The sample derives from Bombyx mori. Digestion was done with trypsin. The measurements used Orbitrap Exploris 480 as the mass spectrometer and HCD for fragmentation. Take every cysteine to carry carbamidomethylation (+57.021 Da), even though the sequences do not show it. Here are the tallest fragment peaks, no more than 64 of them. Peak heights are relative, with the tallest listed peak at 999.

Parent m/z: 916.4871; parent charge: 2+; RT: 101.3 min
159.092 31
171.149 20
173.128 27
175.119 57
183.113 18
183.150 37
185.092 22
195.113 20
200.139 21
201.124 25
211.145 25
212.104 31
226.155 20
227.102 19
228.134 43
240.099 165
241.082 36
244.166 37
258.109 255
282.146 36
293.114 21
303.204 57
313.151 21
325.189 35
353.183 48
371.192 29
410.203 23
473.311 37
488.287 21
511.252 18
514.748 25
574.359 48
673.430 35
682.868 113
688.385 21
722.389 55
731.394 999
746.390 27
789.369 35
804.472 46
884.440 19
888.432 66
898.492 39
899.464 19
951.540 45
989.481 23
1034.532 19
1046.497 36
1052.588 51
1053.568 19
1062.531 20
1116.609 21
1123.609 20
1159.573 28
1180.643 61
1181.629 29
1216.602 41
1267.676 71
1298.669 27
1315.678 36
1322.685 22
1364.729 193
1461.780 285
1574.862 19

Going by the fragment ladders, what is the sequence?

The neutral mass is 1830.960 Da for the 2+ precursor at m/z 916.4871.

y ladder, read from the C-terminal end, beginning with water plus a proton (19.018):
y ion 303.204: +284.186 = a gap, perhaps K + R
y ion 473.311: +170.107 = a gap, perhaps A + V, or G + L/I
y ion 574.359: +101.048 = T
y ion 673.430: +99.071 = V
y ion 804.472: +131.042 = M
y ion 951.540: +147.068 = F
y ion 1052.588: +101.048 = T
y ion 1123.609: +71.021 = A
y ion 1180.643: +57.034 = G
y ion 1267.676: +87.033 = S
y ion 1364.729: +97.053 = P
y ion 1461.780: +97.051 = P
y ion 1574.862: +113.082 = L/I
Gap between the last y ion and the whole peptide (MH+): 257.10 = a gap, perhaps A + W, or E + Q

The b-ion series, read from the N-terminus, with a start of 1.007 (one proton):
b2 258.109: +257.102 = a gap, perhaps A + W, or C(+57.02) + P, or E + Q
b3 371.192: +113.083 = L/I

Together the steps give <257.102>LPPSGATFMVT<170.107><284.186>, with each open stretch written as its mass. I and L are not distinguished.

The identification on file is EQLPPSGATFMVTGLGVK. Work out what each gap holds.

257.102: EQ, 257.101 by calculation
170.107: GL, 170.106 by calculation
284.186: GVK, 284.185 by calculation
Peptide mass: 1830.955 Da (calculated).

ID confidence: very strong, 99%
Marked peaks: 173.128: VT-CO internal, 183.113: VT-H2O internal, 183.150: LP-CO internal, 185.092: PS internal, 195.113: PP internal, 201.124: VT internal, 211.145: LP internal, 228.134: GLG internal, 240.099: b2-H2O, 241.082: b2-NH3, 258.109: b2, 282.146: PPS internal, 303.204: y3, 313.151: PSGA internal, 353.183: b3-H2O, 371.192: b3, 410.203: PPSGA internal, 473.311: y5, 511.252: PPSGAT internal, 574.359: y6, 673.430: y7, 682.868: y14++, 722.389: y15-H2O++, 731.394: y15++, 804.472: y8, 951.540: y9, 1052.588: y10, 1123.609: y11, 1180.643: y12, 1267.676: y13, 1364.729: y14, 1461.780: y15, 1574.862: y16